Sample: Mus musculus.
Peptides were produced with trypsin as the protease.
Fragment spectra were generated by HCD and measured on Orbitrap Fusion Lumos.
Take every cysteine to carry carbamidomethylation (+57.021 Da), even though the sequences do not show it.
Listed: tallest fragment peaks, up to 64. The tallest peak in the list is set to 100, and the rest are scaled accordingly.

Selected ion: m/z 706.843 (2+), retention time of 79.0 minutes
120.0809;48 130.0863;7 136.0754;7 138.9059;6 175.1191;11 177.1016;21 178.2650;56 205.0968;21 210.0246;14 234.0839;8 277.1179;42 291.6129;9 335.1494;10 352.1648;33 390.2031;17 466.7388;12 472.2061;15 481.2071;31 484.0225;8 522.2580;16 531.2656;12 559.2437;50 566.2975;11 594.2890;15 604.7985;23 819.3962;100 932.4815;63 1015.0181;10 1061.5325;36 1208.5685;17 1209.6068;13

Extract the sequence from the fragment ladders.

The uncharged mass of the precursor at m/z 706.843 (2+) is 1411.671 Da.

y series | from C-terminus | start H2O + H+ (19.018):
y1 175.1191: +156.1013 = R
y2 335.1494: +160.0303 = C(+57.02)
y3 472.2061: +137.0567 = H
y4 559.2437: +87.0376 = S
y6 819.3962: +260.1525 = perhaps F + L/I (order unknown)
y7 932.4815: +113.0853 = L/I
y8 1061.5325: +129.0510 = E
From: last y ion; to: whole peptide (MH+); difference: 351.15 = an unassigned stretch

b ions, from the N-terminus, starting at a proton (1.007):
b2 205.0968: +204.0895 = perhaps F + G (order unknown)
b3 352.1648: +147.0680 = F
b4 481.2071: +129.0423 = E
b5 594.2890: +113.0819 = L/I

Combined: {204.0895}FEL{260.1525}SHCR. These steps give only the mass of each gap. L is written for L/I.

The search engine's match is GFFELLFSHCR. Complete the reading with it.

204.0895 = GF (calculated 204.090)
260.1525 = LF (calculated 260.152)
Total: 1411.671 Da calculated, 1411.671 Da from the precursor.

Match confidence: 0.99
Peak assignments: 175.1191 is y1, 335.1494 is y2, 472.2061 is y3, 559.2437 is y4, 819.3962 is y6, 932.4815 is y7, 466.7388 is y7^2, 1061.5325 is y8, 531.2656 is y8^2, 1208.5685 is y9, 604.7985 is y9^2, 205.0968 is b2, 352.1648 is b3, 481.2071 is b4, 594.2890 is b5, 522.2580 is y8-H2O^2, 177.1016 is a2, 566.2975 is a5, 277.1179 is internal FE, 390.2031 is internal FEL, 120.0809 is Imm-F